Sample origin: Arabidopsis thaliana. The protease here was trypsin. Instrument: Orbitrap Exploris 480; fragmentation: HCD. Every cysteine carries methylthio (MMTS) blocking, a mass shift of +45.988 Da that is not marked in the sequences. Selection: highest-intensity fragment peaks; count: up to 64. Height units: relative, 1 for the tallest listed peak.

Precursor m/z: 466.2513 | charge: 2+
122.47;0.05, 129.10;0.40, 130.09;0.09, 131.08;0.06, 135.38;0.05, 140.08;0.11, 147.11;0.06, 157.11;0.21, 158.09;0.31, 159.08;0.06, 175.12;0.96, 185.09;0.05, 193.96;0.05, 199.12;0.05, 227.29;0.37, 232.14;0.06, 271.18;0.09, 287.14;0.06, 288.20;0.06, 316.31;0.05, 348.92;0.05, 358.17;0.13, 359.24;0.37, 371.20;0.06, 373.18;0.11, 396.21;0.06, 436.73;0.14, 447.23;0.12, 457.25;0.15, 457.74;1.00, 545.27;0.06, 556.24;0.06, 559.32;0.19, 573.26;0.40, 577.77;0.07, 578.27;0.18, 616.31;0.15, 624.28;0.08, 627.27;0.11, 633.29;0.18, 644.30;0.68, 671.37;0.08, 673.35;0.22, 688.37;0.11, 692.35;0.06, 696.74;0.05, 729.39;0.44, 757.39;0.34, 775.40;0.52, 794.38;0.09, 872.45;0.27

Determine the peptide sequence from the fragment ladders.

Precursor m/z 466.2513 at 2+ works out to 930.488 Da neutral mass.

Reading the y ions from the C-terminus, with water plus a proton (19.018) as the start:
y1 175.12: +156.10 = R
y2 288.20: +113.08 = L/I
y3 359.24: +71.04 = A
y5 559.32: +200.08 = a gap (could be A + E, in either order)
y6 688.37: +129.05 = E
y7 775.40: +87.03 = S
Mass difference, last y ion to MH+: 156.10 = R

b ladder from the N-terminus, baseline proton = 1.007:
b? 373.18: +372.17 = perhaps W + W
b? 573.26: +200.08 = a gap (could be A + E, in either order)
b? 644.30: +71.04 = A
b? 757.39: +113.09 = L/I
How far from the last b ion to MH+ minus water? 156.09 = R

The steps fix RSE[200.08]ALR, where a mass stands for residues that they leave open. L = Leu or Ile.

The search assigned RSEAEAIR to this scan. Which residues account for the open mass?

AE accounts for the 200.08 gap (calc. 200.080).
Peptide mass: 930.488 Da (calculated).

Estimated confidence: confident
Peak annotations:
ion	m/z
precursor-NH3^2	457.74
y1	175.12
b6	644.30
y7	775.40
a7	729.39
b5	573.26
y3	359.24
b7	757.39
y1-NH3	158.09
y1-H2O	157.11
y5	559.32
a6	616.31
precursor-H2O^2	457.25
b6-NH3	627.27
y6	688.37
b3	373.18
y2-NH3	271.18
y2	288.20
a5	545.27
b5-NH3	556.24
b5^2	287.14